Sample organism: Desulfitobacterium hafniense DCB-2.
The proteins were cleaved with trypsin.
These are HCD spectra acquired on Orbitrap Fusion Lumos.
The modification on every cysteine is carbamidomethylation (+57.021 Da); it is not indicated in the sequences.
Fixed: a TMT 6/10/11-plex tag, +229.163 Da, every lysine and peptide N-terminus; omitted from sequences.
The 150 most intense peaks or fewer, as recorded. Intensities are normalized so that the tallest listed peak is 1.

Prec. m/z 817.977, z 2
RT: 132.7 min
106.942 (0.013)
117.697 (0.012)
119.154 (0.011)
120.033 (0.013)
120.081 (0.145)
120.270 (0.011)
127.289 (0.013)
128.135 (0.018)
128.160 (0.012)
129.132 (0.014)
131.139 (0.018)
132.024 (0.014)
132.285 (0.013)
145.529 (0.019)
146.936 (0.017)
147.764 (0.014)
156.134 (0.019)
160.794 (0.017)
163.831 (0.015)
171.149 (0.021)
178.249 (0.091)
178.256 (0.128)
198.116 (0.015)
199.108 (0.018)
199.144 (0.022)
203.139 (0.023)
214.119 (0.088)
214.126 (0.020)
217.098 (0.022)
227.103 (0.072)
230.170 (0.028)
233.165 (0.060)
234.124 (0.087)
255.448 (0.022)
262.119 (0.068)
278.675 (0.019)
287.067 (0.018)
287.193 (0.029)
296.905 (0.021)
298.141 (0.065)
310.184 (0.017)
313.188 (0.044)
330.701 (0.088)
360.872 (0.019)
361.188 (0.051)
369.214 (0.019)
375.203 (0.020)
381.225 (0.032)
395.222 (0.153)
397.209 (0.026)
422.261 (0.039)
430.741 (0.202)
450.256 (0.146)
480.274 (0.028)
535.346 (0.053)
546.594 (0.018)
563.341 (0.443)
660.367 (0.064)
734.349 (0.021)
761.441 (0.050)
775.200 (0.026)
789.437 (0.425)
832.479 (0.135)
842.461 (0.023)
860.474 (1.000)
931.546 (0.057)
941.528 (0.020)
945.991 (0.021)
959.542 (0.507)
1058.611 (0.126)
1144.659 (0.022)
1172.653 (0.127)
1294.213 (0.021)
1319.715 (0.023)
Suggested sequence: GYLPEAVVNFIAL, very strong
Modified residues: only the fixed ones | Molecular formula: C76[13C]4H124N15[15N]O20 | Theoretical neutral mass: 1633.9282 Da | Share of listed intensity explained: 75% | Cleavages seen: 10 of 12 | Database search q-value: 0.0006 | Protein: Glutamate--tRNA ligase (gltX, Q250Q8) | Protein positions: 266-278 | Organism: Desulfitobacterium hafniense | Peptide ends: one end was not made by the enzyme
Fragment ions: b(6) (860.47), b(7) (959.54), b(3) (563.34), b(5) (789.44), b(2) (450.26), imm F (120.08), a(6) (832.48), b(9) (1172.65), b(8) (1058.61), int(VN) (214.12), int(NF-CO) (234.12), int(PE) (227.10), int(NF) (262.12), int(PEA) (298.14), a(7) (931.55), a(3) (535.35), int(VNF) (361.19), a(5) (761.44), int(VVN) (313.19), a(2) (422.26), b(1) (287.19), tag ion (230.17), int(PEAV) (397.21), b(6)-H2O (842.46), y(2) (203.14), b(10) (1319.72), int(VV) (199.14), a(9) (1144.66), int(VV-CO) (171.15), int(NFI) (375.20), b(7)-H2O (941.53), int(PE-CO) (199.11), reporter ion (128.14), reporter ion (131.14), reporter ion (129.13)